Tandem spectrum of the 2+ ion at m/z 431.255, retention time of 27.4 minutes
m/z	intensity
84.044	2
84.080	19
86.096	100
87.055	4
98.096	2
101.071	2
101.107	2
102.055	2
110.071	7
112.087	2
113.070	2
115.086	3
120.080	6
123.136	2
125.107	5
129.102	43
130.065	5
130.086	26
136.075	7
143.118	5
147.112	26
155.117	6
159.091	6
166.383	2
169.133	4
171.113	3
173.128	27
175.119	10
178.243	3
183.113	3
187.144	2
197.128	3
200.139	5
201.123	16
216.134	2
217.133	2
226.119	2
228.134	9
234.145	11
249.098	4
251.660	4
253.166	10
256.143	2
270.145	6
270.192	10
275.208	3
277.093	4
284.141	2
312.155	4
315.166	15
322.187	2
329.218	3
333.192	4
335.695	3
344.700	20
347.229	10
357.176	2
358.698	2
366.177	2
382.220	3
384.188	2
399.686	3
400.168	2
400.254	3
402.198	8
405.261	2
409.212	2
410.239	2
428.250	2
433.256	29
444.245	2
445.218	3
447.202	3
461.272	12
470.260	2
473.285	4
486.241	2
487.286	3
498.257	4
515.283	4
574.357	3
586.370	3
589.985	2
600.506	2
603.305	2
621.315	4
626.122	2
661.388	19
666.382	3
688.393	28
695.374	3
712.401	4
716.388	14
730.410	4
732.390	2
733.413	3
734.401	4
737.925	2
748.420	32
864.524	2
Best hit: LSSINLSK
Posterior probability: 0.50
Close rivals: LSSLNLSK (confidence 0.50)
Leucine and isoleucine cannot be told apart here.
Measured neutral mass: 860.495 Da
Annotated peaks under the best match:
147.112: y(1)
234.145: y(2)
347.229: y(3)
461.272: y(4)
574.357: y(5)
661.388: y(6)
748.420: y(7)
201.123: b(2)
515.283: b(5)
129.102: y(1)-H2O
130.086: y(1)-NH3
216.134: y(2)-H2O
329.218: y(3)-H2O
444.245: y(4)-NH3
730.410: y(7)-H2O
183.113: b(2)-H2O
270.145: b(3)-H2O
498.257: b(5)-NH3
173.128: a(2)
487.286: a(5)
200.139: internal IN-CO
228.134: internal IN
315.166: internal SIN
402.198: internal SSIN
428.250: internal SINL
84.080: imm(K-NH3)
86.096: imm(L/I)
87.055: imm(N)
101.107: imm(K)

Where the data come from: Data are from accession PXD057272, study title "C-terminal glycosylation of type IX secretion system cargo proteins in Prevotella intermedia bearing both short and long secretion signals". Sample: Prevotella intermedia ATCC 25611 = DSM 20706. Conditions of this sample: strain: ATCC 25611; medium: brain-heart infusion and tryptic soy broth with hemin, vitamin K and cysteine; time: 24 h growth. Enzyme used for proteolysis: trypsin. Acquisition instrument: Orbitrap Fusion Lumos.